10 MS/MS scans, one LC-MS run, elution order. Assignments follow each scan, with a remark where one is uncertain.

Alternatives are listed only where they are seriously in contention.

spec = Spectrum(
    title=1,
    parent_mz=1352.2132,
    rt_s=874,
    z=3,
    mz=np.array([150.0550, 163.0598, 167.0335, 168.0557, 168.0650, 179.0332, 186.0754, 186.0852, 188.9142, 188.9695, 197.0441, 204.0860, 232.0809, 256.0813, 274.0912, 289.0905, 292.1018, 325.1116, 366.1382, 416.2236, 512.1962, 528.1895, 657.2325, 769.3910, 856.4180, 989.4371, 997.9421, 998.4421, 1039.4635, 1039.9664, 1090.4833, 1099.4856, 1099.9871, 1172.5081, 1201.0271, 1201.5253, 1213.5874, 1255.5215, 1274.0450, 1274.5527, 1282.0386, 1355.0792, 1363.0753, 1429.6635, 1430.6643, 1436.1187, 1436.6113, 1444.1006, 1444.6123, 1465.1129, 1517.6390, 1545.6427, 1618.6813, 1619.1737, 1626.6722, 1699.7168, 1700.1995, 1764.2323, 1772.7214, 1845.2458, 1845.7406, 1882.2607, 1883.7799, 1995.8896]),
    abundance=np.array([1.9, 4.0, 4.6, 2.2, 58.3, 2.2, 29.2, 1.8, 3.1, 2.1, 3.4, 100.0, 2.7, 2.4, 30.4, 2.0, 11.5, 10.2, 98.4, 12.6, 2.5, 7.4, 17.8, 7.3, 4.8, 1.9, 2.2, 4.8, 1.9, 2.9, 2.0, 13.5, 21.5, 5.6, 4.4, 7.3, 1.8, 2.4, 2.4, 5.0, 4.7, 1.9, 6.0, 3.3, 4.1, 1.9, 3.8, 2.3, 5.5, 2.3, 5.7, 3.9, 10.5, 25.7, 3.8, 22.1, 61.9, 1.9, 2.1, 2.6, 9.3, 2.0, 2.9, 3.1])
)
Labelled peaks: y4 = 416.2236, y7 +PQQ = 769.3910, y8 +S = 856.4180, y11 +QTQ = 1213.5874, y13 +SE = 1429.6635, HexNAc-2H2O oxonium = 168.0650, HexNAc-H2O oxonium = 186.0754, HexNAc oxonium = 204.0860, NeuAc-H2O oxonium = 274.0912, NeuAc oxonium = 292.1018, HexHexNAc oxonium = 366.1382, HexHexNAcFuc oxonium = 512.1962, Hex2HexNAc oxonium = 528.1895, HexHexNAcNeuAc oxonium = 657.2325, Y0++ = 997.9421, Y1++ = 1099.4856, Y1+Fuc++ = 1172.5081, Y2++ = 1201.0271, Y2+Fuc++ = 1274.0450, Y3++ = 1282.0386, Y4++ = 1363.0753, Y5++ = 1444.1006, Y0++ iso1 = 998.4421, Y1++ iso1 = 1099.9871, Y2++ iso1 = 1201.5253, Y2+Fuc++ iso1 = 1274.5527, y13 iso1 = 1430.6643, Y5++ iso1 = 1444.6123
Candidates:
1. AQHN[Glycan:HexNAc4Hex5Fuc1NeuAc1]DSEQTQSPQQPGSR (0.90)
Cleavages seen: 5 of 17

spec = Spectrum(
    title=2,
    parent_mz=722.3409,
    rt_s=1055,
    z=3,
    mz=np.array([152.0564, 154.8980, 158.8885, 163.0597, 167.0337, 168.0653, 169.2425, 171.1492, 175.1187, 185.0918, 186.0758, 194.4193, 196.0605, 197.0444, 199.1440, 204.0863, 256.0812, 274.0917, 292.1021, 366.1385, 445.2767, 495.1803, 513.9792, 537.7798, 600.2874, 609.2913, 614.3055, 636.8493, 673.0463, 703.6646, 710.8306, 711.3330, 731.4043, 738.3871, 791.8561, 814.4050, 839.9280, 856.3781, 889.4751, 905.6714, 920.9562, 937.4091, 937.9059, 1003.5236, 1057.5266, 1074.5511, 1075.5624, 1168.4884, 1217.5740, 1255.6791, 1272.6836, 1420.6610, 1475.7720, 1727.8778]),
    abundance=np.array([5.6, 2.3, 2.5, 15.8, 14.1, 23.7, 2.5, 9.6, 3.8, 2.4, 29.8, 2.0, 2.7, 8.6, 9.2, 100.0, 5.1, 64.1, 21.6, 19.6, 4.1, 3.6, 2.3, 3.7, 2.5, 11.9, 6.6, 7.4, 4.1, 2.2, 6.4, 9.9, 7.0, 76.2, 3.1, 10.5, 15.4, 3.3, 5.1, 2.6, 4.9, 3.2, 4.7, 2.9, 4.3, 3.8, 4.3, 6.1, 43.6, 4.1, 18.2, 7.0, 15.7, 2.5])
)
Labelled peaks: y4 = 445.2767, y7 +GTQ = 731.4043, y9 +GT = 889.4751, y10 +N = 1003.5236, y11 +A = 1074.5511, y11++ = 537.7798, b2 +VV = 199.1440, y11-NH3 = 1057.5266, a2 = 171.1492, HexNAc-2H2O oxonium = 168.0653, HexNAc-H2O oxonium = 186.0758, HexNAc oxonium = 204.0863, HexHexNAc oxonium = 366.1385, Y3+++ = 614.3055, Y0++ = 636.8493, Y1++ = 738.3871, Y2++ = 839.9280, Y3++ = 920.9562, Y0 = 1272.6836, Y1 = 1475.7720, y11 iso1 = 1075.5624
Candidates:
1. VVANGTGTQGQLK plus an N-glycan near 892 Da; its composition is open (0.90)

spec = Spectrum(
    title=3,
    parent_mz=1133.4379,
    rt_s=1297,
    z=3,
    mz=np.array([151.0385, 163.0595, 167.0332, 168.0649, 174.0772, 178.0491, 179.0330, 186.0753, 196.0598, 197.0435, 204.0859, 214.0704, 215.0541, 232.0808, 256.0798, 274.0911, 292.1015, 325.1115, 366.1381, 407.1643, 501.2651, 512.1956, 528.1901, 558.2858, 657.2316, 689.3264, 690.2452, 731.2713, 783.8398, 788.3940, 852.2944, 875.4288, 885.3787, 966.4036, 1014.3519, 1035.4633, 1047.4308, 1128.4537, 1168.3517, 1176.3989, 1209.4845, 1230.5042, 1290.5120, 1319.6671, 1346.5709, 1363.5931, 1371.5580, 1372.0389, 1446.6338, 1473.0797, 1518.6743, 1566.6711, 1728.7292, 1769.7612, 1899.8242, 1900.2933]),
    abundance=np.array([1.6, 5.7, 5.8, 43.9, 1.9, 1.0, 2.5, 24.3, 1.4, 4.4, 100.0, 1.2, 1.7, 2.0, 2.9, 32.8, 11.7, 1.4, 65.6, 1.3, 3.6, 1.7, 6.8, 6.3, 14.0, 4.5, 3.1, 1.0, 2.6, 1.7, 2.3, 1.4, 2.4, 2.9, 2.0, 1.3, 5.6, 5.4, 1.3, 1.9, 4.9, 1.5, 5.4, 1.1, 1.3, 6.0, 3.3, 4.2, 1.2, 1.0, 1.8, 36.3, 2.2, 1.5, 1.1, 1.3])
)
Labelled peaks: -
Candidates: not identified

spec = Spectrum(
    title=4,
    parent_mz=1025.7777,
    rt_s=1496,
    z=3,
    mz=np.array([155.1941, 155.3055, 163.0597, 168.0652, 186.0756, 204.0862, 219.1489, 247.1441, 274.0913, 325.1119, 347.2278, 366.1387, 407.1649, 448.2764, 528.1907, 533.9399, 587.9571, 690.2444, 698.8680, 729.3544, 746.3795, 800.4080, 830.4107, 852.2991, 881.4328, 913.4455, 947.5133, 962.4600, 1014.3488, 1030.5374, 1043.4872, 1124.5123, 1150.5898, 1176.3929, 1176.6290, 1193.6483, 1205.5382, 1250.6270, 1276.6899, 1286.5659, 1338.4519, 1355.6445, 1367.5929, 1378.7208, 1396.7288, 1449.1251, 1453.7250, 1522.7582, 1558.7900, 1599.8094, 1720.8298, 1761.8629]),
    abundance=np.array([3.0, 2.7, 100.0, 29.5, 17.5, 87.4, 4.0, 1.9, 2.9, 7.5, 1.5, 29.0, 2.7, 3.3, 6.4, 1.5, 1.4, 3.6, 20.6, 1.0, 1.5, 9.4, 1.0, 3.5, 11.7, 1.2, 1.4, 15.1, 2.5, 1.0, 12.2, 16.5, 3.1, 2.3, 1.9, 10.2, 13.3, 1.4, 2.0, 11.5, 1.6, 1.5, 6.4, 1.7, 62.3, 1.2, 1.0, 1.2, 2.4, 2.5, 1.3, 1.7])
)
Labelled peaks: y3 +TVK = 347.2278, y4 +T = 448.2764, y9 = 947.5133, b2 +VF = 247.1441, b7 = 746.3795, b7-NH3 = 729.3544, b8-NH3 = 830.4107, a2 = 219.1489, HexNAc-2H2O oxonium = 168.0652, HexNAc-H2O oxonium = 186.0756, HexNAc oxonium = 204.0862, NeuAc-H2O oxonium = 274.0913, HexHexNAc oxonium = 366.1387, Hex2HexNAc oxonium = 528.1907, Y2+++ = 533.9399, Y3+++ = 587.9571, Y1++ = 698.8680, Y2++ = 800.4080, Y3++ = 881.4328, Y4++ = 962.4600, Y5++ = 1043.4872, Y0 = 1193.6483, Y1 = 1396.7288, Y2 = 1599.8094, Y3 = 1761.8629
Candidates:
1. VFGSQNLTTVK with an N-glycan of about 1882 Da, composition not settled (0.90)

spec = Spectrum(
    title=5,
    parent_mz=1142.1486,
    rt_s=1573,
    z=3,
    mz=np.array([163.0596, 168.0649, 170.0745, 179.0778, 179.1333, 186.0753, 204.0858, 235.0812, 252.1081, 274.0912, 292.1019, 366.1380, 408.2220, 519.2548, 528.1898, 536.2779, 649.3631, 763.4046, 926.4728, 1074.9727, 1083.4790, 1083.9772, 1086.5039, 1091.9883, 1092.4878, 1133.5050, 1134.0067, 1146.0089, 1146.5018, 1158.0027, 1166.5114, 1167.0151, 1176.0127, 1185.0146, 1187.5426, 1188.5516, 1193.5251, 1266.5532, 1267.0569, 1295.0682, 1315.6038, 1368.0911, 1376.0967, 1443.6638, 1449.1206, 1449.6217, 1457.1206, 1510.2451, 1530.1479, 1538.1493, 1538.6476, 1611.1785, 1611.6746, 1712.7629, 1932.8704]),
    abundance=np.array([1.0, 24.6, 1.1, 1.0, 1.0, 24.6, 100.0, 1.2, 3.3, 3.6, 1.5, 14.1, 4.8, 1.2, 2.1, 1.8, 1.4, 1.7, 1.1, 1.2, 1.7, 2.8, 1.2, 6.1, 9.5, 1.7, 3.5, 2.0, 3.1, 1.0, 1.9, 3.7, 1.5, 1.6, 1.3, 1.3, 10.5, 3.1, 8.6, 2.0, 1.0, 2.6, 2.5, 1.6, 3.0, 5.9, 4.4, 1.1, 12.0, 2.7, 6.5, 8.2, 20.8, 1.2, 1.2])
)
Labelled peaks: y4 = 408.2220, y5 +Q = 536.2779, y6 +L = 649.3631, y7 +N = 763.4046, y8 +Y = 926.4728, y9 +C[Carbamidomethyl] = 1086.5039, y10 +T = 1187.5426, y11 +Q = 1315.6038, y12 +Q = 1443.6638, b2 +NH = 252.1081, y5-NH3 = 519.2548, b2-NH3 = 235.0812, HexNAc-2H2O oxonium = 168.0649, HexNAc-H2O oxonium = 186.0753, HexNAc oxonium = 204.0858, HexHexNAc oxonium = 366.1380, Hex2HexNAc oxonium = 528.1898, Y0++ = 1091.9883, Y1++ = 1193.5251, Y1+Fuc++ = 1266.5532, Y2++ = 1295.0682, Y2+Fuc++ = 1368.0911, Y3++ = 1376.0967, Y4++ = 1457.1206, Y5++ = 1538.1493, Y0++ iso1 = 1092.4878, y10 iso1 = 1188.5516, Y1+Fuc++ iso1 = 1267.0569, Y5++ iso1 = 1538.6476
Candidates:
1. NHTC[Carbamidomethyl]NLQQTC[Carbamidomethyl]YNLQGGFK plus an N-glycan near 1241 Da; its composition is open (0.90)

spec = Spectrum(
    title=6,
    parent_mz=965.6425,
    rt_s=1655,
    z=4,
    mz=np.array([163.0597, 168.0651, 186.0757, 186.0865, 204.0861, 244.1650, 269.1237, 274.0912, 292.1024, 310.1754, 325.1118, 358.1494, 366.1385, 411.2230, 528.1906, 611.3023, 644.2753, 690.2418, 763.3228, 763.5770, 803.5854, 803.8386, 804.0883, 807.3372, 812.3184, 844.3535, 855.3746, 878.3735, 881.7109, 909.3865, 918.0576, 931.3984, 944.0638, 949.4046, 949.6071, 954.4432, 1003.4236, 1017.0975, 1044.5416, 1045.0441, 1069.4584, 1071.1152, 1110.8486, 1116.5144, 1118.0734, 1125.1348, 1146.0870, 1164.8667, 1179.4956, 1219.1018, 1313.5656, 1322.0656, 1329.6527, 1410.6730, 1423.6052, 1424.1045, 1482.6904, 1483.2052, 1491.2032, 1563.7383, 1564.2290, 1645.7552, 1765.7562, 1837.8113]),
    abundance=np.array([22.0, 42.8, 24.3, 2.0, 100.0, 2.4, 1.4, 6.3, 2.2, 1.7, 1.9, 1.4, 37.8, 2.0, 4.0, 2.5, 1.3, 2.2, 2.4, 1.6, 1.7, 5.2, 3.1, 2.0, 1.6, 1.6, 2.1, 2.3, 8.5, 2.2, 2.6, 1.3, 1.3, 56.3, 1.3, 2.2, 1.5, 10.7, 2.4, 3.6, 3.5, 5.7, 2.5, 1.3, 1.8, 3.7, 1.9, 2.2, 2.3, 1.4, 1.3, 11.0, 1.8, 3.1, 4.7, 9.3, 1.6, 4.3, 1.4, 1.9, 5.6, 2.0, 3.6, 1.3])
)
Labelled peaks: y2 +YK = 310.1754, y3 +T = 411.2230, y5 +AE = 611.3023, y7 +ED = 855.3746, y8 +V = 954.4432, y9 +D = 1069.4584, y15 = 1765.7562, b2 +NA = 186.0865, b6 = 644.2753, b7 +Y = 807.3372, b8 +A = 878.3735, b3-H2O = 269.1237, HexNAc-2H2O oxonium = 168.0651, HexNAc-H2O oxonium = 186.0757, HexNAc oxonium = 204.0861, HexHexNAc oxonium = 366.1385, Hex2HexNAc oxonium = 528.1906, Y3++++ = 803.5854, Y0+++ = 881.7109, Y1+++ = 949.4046, Y2+++ = 1017.0975, Y3+++ = 1071.1152, Y4+++ = 1125.1348, Y0++ = 1322.0656, Y1++ = 1423.6052, internal YGH = 358.1494, Y3++++ iso1 = 803.8386, Y3++++ iso2 = 804.0883, Y1++ iso1 = 1424.1045
Candidates:
1. NATYGHYAPGEEFHDVEDAETYK, glycosylated (about 1216 Da of glycan, composition uncertain) (0.90)

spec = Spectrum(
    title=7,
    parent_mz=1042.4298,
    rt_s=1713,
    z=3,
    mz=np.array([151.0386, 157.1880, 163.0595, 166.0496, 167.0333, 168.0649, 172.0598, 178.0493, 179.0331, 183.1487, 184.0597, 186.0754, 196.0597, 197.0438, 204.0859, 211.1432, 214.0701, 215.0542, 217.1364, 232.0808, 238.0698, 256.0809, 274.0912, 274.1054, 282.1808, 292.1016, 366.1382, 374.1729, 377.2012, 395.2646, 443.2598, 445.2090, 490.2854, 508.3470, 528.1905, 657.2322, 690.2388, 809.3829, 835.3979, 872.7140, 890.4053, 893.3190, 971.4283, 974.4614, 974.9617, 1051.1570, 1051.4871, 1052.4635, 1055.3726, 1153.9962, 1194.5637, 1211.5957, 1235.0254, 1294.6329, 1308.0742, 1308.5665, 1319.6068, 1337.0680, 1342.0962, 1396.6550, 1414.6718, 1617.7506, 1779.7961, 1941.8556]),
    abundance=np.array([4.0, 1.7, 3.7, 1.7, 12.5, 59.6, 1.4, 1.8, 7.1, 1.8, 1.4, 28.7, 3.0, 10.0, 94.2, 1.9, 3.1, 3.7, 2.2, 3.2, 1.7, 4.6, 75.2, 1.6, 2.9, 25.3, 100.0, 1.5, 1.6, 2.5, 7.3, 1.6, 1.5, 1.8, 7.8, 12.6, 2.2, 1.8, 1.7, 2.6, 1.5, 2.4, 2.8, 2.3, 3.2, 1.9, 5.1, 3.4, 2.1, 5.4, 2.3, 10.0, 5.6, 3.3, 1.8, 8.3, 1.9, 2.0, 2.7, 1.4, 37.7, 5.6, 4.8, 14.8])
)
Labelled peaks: y3 +TEK = 377.2012, y4 +L = 490.2854, b3 +MLE = 374.1729, b4 +A = 445.2090, b7 +YNL = 835.3979, a2 = 217.1364, HexNAc-2H2O oxonium = 168.0649, HexNAc-H2O oxonium = 186.0754, HexNAc oxonium = 204.0859, NeuAc-H2O oxonium = 274.0912, NeuAc oxonium = 292.1016, HexHexNAc oxonium = 366.1382, Hex2HexNAc oxonium = 528.1905, HexHexNAcNeuAc oxonium = 657.2322, Y2++ = 809.3829, Y3++ = 890.4053, Y4++ = 971.4283, Y5++ = 1052.4635, Y0 = 1211.5957, Y1 = 1414.6718, Y2 = 1617.7506, Y3 = 1779.7961, Y4 = 1941.8556
Candidates:
1. MLEAYN[Glycan:HexNAc4Hex5NeuAc1]LTEK (0.90)
Cleavages seen: 4 of 9

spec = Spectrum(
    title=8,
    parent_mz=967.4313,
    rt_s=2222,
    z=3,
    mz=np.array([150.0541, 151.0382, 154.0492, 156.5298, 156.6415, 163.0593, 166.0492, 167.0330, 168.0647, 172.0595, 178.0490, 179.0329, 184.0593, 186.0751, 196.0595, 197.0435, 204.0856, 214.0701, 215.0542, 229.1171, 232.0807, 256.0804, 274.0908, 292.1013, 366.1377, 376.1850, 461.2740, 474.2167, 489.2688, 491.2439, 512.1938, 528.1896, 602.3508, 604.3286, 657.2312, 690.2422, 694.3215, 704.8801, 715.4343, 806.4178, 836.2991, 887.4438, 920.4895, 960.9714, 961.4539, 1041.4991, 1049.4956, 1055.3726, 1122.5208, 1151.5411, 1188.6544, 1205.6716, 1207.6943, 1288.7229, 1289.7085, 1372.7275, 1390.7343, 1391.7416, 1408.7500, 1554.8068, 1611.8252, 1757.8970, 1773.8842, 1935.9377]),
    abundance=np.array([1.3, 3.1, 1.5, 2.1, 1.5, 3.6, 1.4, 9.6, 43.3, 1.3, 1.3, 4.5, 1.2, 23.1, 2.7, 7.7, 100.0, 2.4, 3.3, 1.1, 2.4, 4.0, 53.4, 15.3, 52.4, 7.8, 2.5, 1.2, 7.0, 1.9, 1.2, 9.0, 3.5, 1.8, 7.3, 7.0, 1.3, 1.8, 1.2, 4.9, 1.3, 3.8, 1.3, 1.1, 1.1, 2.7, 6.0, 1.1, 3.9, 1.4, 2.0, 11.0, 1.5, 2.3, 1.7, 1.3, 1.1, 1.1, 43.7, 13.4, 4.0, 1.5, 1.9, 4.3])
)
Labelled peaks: y4 = 491.2439, y5 +L = 604.3286, b2 +LD = 229.1171, b3 +F = 376.1850, b4 +I = 489.2688, b5 +I = 602.3508, b6 +L = 715.4343, y4-NH3 = 474.2167, a4 = 461.2740, HexNAc-2H2O oxonium = 168.0647, HexNAc-H2O oxonium = 186.0751, HexNAc oxonium = 204.0856, NeuAc-H2O oxonium = 274.0908, NeuAc oxonium = 292.1013, HexHexNAc oxonium = 366.1377, HexHexNAcFuc oxonium = 512.1938, Hex2HexNAc oxonium = 528.1896, HexHexNAcNeuAc oxonium = 657.2312, Y1++ = 704.8801, Y2++ = 806.4178, Y3++ = 887.4438, Y5++ = 1049.4956, Y0 = 1205.6716, Y1 = 1408.7500, Y1+Fuc = 1554.8068, Y2 = 1611.8252, Y2+Fuc = 1757.8970, Y3 = 1773.8842, Y4 = 1935.9377
Candidates:
1. LDFIILN[Glycan:HexNAc3Hex4Fuc1NeuAc1]ETK (0.90)
Cleavages seen: 5 of 9

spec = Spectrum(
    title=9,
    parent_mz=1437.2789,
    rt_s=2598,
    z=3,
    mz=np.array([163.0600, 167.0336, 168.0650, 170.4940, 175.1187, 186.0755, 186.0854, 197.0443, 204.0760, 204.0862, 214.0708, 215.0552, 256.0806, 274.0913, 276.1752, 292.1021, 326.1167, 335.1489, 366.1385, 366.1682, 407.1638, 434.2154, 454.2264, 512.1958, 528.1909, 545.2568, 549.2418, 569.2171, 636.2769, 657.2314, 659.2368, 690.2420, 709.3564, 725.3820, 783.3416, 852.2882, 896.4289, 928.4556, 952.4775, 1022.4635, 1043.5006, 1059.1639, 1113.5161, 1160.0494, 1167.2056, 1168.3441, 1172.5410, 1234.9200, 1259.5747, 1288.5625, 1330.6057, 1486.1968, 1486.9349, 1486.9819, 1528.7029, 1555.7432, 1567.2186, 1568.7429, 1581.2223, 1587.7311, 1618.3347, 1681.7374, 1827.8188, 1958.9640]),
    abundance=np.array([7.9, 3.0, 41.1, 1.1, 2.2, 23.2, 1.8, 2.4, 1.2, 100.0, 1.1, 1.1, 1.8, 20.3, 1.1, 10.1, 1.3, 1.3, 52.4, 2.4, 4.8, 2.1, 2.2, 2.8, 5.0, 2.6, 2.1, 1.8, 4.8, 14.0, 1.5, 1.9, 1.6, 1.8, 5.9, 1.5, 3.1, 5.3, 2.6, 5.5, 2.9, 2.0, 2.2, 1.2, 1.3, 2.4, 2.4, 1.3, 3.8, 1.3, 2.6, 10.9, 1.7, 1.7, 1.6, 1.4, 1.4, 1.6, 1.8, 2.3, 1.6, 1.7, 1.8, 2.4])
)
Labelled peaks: y1 +R = 175.1187, y2 +C[Carbamidomethyl] = 335.1489, y3 +V = 434.2154, y4 +D = 549.2418, y5 +S = 636.2769, y6 +F = 783.3416, y7 +L = 896.4289, y8 +F = 1043.5006, y9 +E = 1172.5410, y10 +S = 1259.5747, y11 +A = 1330.6057, y18++ = 1022.4635, b4 = 454.2264, b7 +TAV = 725.3820, HexNAc-2H2O oxonium = 168.0650, HexNAc-H2O oxonium = 186.0755, HexNAc oxonium = 204.0862, HexHexNAc oxonium = 366.1385, Hex2HexNAc oxonium = 528.1909, Y1++ = 1486.1968, Y2++ = 1587.7311
Candidates:
1. LPNETAVPETGESLASEFLFSDVC[Carbamidomethyl]R, glycosylated (about 1541 Da of glycan, composition uncertain), taking the precursor as the M+1 isotope peak (0.90)

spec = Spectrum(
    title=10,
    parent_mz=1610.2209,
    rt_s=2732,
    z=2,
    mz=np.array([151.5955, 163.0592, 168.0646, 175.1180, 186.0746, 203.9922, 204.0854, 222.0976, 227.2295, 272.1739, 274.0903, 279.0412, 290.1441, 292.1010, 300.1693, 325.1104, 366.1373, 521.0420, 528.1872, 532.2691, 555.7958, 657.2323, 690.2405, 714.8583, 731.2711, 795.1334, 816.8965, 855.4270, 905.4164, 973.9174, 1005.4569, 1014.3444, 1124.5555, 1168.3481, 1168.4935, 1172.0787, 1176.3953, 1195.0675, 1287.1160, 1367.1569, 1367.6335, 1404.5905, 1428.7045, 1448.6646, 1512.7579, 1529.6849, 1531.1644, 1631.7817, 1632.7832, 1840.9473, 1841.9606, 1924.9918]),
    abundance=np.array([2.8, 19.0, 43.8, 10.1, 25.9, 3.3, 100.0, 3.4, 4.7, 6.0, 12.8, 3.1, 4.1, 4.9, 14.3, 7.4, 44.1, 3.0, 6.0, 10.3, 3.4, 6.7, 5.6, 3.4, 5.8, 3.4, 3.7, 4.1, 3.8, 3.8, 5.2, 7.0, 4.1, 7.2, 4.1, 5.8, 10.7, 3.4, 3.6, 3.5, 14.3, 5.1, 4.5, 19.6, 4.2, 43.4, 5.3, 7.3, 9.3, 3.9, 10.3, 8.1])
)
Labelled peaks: -
Candidates: unknown

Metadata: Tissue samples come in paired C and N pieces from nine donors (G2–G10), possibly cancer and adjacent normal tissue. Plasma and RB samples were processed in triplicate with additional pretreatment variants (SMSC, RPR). Enzyme used for proteolysis: trypsin. The data were collected using HCD fragmentation.